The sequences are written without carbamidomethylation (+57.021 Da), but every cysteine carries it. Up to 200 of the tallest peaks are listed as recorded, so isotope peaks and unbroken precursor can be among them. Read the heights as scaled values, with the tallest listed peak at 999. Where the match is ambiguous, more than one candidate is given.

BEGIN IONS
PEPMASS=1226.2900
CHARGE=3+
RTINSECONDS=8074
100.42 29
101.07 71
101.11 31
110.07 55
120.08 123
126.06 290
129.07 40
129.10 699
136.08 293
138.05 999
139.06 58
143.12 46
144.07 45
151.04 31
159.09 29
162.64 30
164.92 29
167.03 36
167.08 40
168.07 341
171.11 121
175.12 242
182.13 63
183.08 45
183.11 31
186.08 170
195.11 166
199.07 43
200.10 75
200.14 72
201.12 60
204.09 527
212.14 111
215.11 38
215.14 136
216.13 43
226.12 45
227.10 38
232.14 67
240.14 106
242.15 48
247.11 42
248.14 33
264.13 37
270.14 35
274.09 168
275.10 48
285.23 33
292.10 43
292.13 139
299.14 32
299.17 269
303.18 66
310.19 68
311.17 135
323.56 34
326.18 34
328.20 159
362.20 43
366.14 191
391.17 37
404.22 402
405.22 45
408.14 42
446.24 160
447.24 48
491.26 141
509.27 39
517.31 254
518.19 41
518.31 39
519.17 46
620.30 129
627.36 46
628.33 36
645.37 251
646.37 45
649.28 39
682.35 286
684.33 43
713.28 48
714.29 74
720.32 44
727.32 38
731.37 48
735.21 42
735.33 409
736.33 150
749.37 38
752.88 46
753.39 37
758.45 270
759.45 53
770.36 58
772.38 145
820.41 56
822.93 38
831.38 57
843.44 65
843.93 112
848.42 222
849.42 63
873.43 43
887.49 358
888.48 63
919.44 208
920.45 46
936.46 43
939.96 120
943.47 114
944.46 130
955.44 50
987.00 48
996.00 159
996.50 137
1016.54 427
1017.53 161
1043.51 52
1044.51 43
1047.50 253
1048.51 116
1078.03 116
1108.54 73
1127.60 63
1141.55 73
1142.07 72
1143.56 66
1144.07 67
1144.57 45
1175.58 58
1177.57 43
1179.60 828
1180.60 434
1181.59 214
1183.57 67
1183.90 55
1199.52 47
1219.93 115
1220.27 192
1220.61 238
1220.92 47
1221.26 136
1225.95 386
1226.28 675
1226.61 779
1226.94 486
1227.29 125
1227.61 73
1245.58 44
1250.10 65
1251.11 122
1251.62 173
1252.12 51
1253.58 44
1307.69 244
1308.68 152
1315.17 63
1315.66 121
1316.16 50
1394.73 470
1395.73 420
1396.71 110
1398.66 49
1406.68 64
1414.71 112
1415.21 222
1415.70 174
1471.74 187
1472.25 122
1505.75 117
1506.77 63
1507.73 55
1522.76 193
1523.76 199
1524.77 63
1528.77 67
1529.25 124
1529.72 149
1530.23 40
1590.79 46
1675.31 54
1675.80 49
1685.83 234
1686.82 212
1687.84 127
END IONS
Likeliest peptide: KAQYEDIAQKSKAEAESLYQSKYEELQITAGR isolated at M+1, probability 90%
Cleavages seen: 27 of 31; Taxon: Homo sapiens; Measured neutral mass: 3675.848 Da (M+1 peak)
Fragment matches: [(175.12, "y(1)"), (232.14, "y(2)"), (303.18, "y(3)"), (404.22, "y(4)"), (517.31, "y(5)"), (645.37, "y(6)"), (758.45, "y(7)"), (887.49, "y(8)"), (1016.54, "y(9)"), (1179.60, "y(10)"), (1307.69, "y(11)"), (1394.73, "y(12)"), (1522.76, "y(13)"), (1685.83, "y(14)"), (843.44, "y(14)++"), (943.47, "y(16)++"), (1043.51, "y(18)++"), (1143.56, "y(20)++"), (1251.11, "y(22)++"), (1315.17, "y(23)++"), (1414.71, "y(25)++"), (1528.77, "y(27)++"), (200.14, "b(2)"), (328.20, "b(3)"), (491.26, "b(4)"), (620.30, "b(5)"), (735.33, "b(6)"), (848.42, "b(7)"), (919.44, "b(8)"), (1047.50, "b(9)"), (1175.58, "b(10)"), (731.37, "b(13)++"), (1590.79, "b(14)"), (996.00, "b(18)++"), (1141.55, "b(20)++"), (215.11, "y(2)-NH3"), (627.36, "y(6)-H2O"), (628.33, "y(6)-NH3"), (1505.75, "y(13)-NH3"), (752.88, "y(13)-H2O++"), (182.13, "b(2)-H2O"), (183.11, "b(2)-NH3"), (310.19, "b(3)-H2O"), (311.17, "b(3)-NH3"), (831.38, "b(7)-NH3"), (987.00, "b(18)-H2O++"), (1507.73, "b(26)-NH3++"), (101.11, "a(1)"), (1219.93, "prec-H2O+++"), (1225.95, "prec+++"), (129.07, "int(AG)"), (200.10, "int(AQ)"), (201.12, "int(SL)"), (215.14, "int(IT)"), (216.13, "int(KS)"), (242.15, "int(LQ)"), (264.13, "int(QY-CO)"), (292.13, "int(QY)"), (408.14, "int(YED)"), (101.07, "immonium Q"), (136.08, "immonium Y"), (405.22, "y(4) M+1"), (518.31, "y(5) M+1"), (646.37, "y(6) M+1"), (736.33, "b(6) M+1"), (753.39, "y(13)-H2O++ M+1"), (759.45, "y(7) M+1"), (849.42, "b(7) M+1"), (996.50, "b(18)++ M+1"), (1048.51, "b(9) M+1"), (1144.07, "y(20)++ M+1"), (1144.57, "y(20)++ M+2"), (1180.60, "y(10) M+1"), (1220.27, "prec-H2O+++ M+1"), (1220.61, "prec-H2O+++ M+2"), (1226.28, "prec+++ M+1"), (1226.61, "prec+++ M+2"), (1226.94, "prec+++ M+3"), (1251.62, "y(22)++ M+1"), (1252.12, "y(22)++ M+2"), (1315.66, "y(23)++ M+1"), (1316.16, "y(23)++ M+2"), (1395.73, "y(12) M+1"), (1415.21, "y(25)++ M+1"), (1415.70, "y(25)++ M+2"), (1523.76, "y(13) M+1"), (1524.77, "y(13) M+2")]

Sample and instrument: Biological source: Homo sapiens. Ions fragmented via HCD.